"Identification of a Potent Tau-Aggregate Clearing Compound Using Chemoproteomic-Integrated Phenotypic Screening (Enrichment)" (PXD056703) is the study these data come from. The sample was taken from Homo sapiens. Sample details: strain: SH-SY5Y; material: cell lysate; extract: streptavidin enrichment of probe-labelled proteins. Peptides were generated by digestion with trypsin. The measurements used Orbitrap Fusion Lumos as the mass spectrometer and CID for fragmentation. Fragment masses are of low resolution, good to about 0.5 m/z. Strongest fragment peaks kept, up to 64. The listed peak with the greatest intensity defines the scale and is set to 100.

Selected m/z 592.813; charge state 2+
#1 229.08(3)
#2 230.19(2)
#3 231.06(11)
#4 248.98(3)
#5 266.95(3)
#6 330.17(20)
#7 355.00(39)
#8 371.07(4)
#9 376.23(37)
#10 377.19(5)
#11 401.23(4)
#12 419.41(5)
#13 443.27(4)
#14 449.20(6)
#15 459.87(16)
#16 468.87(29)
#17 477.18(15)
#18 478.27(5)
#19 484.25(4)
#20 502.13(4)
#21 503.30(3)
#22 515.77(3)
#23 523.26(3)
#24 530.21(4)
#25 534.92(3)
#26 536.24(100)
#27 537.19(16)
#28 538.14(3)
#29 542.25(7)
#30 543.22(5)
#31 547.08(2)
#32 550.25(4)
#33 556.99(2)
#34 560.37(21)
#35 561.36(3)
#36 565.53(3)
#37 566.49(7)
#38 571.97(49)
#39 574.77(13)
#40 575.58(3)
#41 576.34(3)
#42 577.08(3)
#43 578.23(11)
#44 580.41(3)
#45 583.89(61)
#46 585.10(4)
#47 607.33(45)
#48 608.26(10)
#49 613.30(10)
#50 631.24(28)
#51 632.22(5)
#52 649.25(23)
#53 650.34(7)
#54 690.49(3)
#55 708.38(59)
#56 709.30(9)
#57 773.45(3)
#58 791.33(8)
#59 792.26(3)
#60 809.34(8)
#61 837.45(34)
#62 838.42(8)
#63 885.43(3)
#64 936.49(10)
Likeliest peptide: FTVETAC[+57.0215]K[+229.1629] - 0.99
Modified residues: carbamidomethylation on C7 and a TMT 6/10/11-plex tag on K8 | Share of listed intensity explained: 76% | Bond coverage: 6 of 7 | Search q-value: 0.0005 | From protein: DNA topoisomerase 2-beta (TOP2B, Q02880) | Order not shown by the fragments: F1-T2
Fragment annotation:
#1 229.08(3) [unknown]
#2 230.19(2) [unknown]
#3 231.06(11) [b(2)-H2O]
#4 248.98(3) [unknown]
#5 266.95(3) [unknown]
#6 330.17(20) [b(3)-H2O]
#7 355.00(39) [y(4)²⁺]
#8 371.07(4) [unknown]
#9 376.23(37) [y(1)]
#10 377.19(5) [y(1)+i]
#11 401.23(4) [unknown]
#12 419.41(5) [unknown]
#13 443.27(4) [unknown]
#14 449.20(6) [a(4)]
#15 459.87(16) [y(6)-H2O²⁺]
#16 468.87(29) [y(6)²⁺]
#17 477.18(15) [b(4)]
#18 478.27(5) [b(4)+i]
#19 484.25(4) [unknown]
#20 502.13(4) [unknown]
#21 503.30(3) [unknown]
#22 515.77(3) [unknown]
#23 523.26(3) [unknown]
#24 530.21(4) [unknown]
#25 534.92(3) [unknown]
#26 536.24(100) [y(2)]
#27 537.19(16) [y(2)+i]
#28 538.14(3) [unknown]
#29 542.25(7) [unknown]
#30 543.22(5) [unknown]
#31 547.08(2) [unknown]
#32 550.25(4) [a(5)]
#33 556.99(2) [unknown]
#34 560.37(21) [unknown]
#35 561.36(3) [unknown]
#36 565.53(3) [unknown]
#37 566.49(7) [unknown]
#38 571.97(49) [unknown]
#39 574.77(13) [unknown]
#40 575.58(3) [unknown]
#41 576.34(3) [unknown]
#42 577.08(3) [unknown]
#43 578.23(11) [b(5)]
#44 580.41(3) [unknown]
#45 583.89(61) [precursor-H2O²⁺]
#46 585.10(4) [unknown]
#47 607.33(45) [y(3)]
#48 608.26(10) [y(3)+i]
#49 613.30(10) [unknown]
#50 631.24(28) [b(6)-H2O]
#51 632.22(5) [b(6)-H2O+i]
#52 649.25(23) [b(6)]
#53 650.34(7) [b(6)+i]
#54 690.49(3) [unknown]
#55 708.38(59) [y(4)]
#56 709.30(9) [y(4)+i]
#57 773.45(3) [unknown]
#58 791.33(8) [b(7)-H2O]
#59 792.26(3) [b(7)-H2O+i]
#60 809.34(8) [b(7)]
#61 837.45(34) [y(5)]
#62 838.42(8) [y(5)+i]
#63 885.43(3) [unknown]
#64 936.49(10) [y(6)]